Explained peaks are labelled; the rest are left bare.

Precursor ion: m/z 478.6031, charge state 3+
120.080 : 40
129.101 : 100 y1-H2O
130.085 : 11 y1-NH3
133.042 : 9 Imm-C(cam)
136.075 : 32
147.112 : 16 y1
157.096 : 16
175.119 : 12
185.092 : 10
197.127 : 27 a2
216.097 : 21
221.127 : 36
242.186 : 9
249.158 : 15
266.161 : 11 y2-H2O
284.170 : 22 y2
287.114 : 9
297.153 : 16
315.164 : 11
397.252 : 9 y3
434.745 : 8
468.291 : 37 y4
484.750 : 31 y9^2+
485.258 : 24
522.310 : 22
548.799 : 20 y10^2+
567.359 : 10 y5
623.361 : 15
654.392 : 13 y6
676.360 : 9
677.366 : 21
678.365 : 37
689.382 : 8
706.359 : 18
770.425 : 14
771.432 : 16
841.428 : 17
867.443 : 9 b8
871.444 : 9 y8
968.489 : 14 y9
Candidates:
1. [Glu->pyro-Glu]-ELLKPGC[Carbamidomethyl]SVALHK, 65%
2. none of these, 35%

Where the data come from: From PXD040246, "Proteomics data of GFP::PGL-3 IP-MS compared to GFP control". The sample comes from Caenorhabditis elegans. The protein sample was treated with trypsin for digestion. MS/MS on Orbitrap Exploris 480, fragmentation by HCD.